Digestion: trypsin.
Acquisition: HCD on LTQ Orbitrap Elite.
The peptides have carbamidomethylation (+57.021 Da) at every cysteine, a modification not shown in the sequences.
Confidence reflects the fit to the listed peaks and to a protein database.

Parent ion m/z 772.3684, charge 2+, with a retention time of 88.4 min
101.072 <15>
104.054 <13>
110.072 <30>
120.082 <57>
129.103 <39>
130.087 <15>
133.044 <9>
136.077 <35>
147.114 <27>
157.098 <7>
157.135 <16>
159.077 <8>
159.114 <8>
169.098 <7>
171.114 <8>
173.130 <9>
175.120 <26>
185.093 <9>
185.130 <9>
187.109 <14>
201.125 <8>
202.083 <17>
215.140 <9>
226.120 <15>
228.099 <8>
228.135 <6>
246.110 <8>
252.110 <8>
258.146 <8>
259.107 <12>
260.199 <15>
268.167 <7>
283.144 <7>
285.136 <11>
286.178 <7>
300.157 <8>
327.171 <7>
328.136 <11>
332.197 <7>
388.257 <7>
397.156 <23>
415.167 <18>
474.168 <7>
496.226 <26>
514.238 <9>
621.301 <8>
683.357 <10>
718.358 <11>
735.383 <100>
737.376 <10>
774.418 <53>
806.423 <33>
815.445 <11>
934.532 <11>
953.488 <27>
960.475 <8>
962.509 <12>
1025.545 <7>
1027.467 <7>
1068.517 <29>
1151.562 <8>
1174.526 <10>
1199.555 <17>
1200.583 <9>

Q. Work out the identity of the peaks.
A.
175.120,y1 +R
735.383,y7
806.423,y8 +A
953.488,y9 +F
1068.517,y10 +D
1199.555,y11 +M
187.109,b2 +VS
621.301,y6-NH3
718.358,y7-NH3
169.098,b2-H2O
226.120,b3-H2O
327.171,b4-H2O
159.114,a2
228.099,int. SGT-H2O
246.110,int. SGT
104.054,imm M
120.082,imm F

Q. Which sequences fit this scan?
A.
* VSGTMDFAPGASFTR - almost certain, 99%